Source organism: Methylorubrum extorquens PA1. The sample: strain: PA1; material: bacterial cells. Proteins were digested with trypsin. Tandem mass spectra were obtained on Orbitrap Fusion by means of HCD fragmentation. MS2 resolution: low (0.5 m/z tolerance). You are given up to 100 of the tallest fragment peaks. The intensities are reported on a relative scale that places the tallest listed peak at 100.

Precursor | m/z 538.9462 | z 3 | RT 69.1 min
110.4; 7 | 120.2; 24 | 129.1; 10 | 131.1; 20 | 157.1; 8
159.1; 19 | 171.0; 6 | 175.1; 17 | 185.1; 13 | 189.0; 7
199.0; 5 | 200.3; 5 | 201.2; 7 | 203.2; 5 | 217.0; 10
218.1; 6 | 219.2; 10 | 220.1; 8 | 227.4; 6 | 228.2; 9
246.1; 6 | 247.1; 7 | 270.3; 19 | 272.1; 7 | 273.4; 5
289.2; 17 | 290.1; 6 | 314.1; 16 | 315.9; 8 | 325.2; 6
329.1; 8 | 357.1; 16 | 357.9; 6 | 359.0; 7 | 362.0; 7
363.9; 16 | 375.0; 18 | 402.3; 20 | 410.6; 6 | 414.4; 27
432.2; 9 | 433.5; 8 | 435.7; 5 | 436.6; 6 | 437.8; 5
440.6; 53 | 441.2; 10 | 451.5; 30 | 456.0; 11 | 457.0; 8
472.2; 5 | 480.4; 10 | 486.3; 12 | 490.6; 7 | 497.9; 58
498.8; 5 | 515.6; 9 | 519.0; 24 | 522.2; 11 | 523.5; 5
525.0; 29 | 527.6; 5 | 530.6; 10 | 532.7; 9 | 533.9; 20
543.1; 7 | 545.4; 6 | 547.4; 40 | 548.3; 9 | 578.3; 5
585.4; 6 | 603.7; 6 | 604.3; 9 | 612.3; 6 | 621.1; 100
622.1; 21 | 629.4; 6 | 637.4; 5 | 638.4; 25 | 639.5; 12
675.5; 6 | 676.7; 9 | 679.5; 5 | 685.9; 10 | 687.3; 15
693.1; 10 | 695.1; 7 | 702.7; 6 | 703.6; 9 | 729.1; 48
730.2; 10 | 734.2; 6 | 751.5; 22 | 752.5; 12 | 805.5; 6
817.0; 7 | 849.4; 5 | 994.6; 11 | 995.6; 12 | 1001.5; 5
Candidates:
#1 [+43.0058]-DSEFVDKLVHINR (prob. 90%)
Formula: C70H111N21O23
Calculated monoisotopic mass: 1613.8162 Da
Mass error: +0.4 ppm
Intensity explained: 48%
Bonds covered: 12 of 12
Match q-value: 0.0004
Precursor neutral mass: 1613.817 Da
Fragment assignments: 621.1: y10^2 or b5 | 497.9: y8^2 | 440.6: y7^2 | 729.1: y12^2 | 547.4: y9^2 | 451.5: y11-18^3 | 638.4: y5 | 120.2: imm. F | 751.5: y6 | 131.1: a1 | 402.3: y3 | 159.1: b1 | 270.3: y4^2 | 375.0: b3 | 175.1: y1 | 289.2: y2 | 357.1: b3-18 | 639.5: y5 isotope | 752.5: y6 isotope | 522.2: b4 | 994.6: y8 | 157.1: y1-18 | 272.1: y2-17 | 246.1: b2